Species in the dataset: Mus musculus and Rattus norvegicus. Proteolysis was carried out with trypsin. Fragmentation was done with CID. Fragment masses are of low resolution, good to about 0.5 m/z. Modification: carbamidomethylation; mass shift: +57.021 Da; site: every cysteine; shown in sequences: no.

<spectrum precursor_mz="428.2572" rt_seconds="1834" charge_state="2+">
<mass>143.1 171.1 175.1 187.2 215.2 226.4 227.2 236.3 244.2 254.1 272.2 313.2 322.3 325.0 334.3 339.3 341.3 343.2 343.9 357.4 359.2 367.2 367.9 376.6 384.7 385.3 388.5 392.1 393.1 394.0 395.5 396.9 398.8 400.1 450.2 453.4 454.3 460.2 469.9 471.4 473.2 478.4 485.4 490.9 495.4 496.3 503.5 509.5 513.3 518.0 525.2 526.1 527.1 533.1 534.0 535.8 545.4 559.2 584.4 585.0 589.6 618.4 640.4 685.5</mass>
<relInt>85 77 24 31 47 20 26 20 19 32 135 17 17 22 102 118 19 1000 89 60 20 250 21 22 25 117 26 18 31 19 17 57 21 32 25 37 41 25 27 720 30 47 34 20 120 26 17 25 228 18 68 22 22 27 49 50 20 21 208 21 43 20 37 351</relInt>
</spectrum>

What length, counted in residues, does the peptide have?
Its length is 8 residues.

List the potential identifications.
GITLQPAR (0.99)

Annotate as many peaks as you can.
- a2, 143.1
- b2, 171.1
- y1, 175.1
- b3-18, 254.1
- b3, 272.2
- y6-18^2, 334.3
- y3, 343.2
- b4-18, 367.2
- b4, 385.3
- y4, 471.4
- a5, 485.4
- b5-18, 495.4
- b5, 513.3
- y5, 584.4
- y6, 685.5

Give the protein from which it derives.
Leucine-rich repeat-containing protein 7 (Lrrc7, Q80TE7, Mus musculus), residues 491 to 498 (other genes whose proteins hold it: 6).

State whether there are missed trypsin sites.
Missed cleavages: none.

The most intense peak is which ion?
At m/z 343.2 the ion is y3, which denotes the last 3 residues (PAR), charge 1+.

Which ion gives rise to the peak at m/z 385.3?
It is b4 at m/z 385.3: the first 4 residues (GITL), charge 1+.